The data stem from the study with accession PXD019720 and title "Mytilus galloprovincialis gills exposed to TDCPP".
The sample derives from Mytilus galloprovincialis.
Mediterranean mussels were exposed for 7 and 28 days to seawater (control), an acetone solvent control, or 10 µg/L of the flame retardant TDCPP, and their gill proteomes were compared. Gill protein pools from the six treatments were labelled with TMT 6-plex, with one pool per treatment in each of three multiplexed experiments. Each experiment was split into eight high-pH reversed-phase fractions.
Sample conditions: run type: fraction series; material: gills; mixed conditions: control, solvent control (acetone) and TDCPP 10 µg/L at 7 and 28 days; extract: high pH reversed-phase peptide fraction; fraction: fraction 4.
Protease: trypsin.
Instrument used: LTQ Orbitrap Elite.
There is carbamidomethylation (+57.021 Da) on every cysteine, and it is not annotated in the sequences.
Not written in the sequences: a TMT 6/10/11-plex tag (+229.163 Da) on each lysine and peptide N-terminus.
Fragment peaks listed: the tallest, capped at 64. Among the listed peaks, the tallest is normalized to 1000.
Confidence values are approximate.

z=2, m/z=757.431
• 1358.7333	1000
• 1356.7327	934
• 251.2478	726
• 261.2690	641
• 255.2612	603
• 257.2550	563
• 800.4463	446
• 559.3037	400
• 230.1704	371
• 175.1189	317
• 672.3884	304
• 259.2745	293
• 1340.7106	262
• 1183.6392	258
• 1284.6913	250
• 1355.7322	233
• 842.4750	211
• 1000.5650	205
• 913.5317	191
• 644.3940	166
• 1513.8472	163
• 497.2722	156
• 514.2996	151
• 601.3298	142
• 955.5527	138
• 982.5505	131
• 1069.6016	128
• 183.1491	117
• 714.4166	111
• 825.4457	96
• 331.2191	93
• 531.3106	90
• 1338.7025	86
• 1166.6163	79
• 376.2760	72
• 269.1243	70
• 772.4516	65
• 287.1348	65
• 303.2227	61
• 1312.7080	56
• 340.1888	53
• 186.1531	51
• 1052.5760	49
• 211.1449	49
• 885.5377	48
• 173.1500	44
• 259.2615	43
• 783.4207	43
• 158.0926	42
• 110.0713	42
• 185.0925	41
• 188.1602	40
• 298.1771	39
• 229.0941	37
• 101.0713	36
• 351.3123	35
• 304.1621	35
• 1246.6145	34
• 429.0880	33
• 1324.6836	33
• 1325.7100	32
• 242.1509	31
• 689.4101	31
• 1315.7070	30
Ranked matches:
1. TNNIQLSPIER: 99%
Modified residues: only the fixed ones
Calculated monoisotopic mass: 1512.8463 Da
Protein: Ig-like domain-containing protein (MGAL_10B077175, A0A8B6EIJ7)
Position in protein: 103-113
Neutral mass: 1512.847 Da
Peak identities: Q immonium 101.0713, y1-NH3 158.0926, y1 175.1189, intact tag 230.1704, y2-NH3 287.1348, internal LSP 298.1771, a1 303.2227, y2 304.1621, b1 331.2191, internal PIE 340.1888, y4-NH3 497.2722, y4 514.2996, a3 531.3106, b3 559.3037, y5 601.3298, a4 644.3940, b4 672.3884, y6 714.4166, a5 772.4516, b5-NH3 783.4207, b5 800.4463, y7-NH3 825.4457, y7 842.4750, a6 885.5377, b6 913.5317, y8 955.5527, b7-H2O 982.5505, b7 1000.5650, y9-NH3 1052.5760, y9 1069.6016, y10-NH3 1166.6163, y10 1183.6392, precursor 1513.8472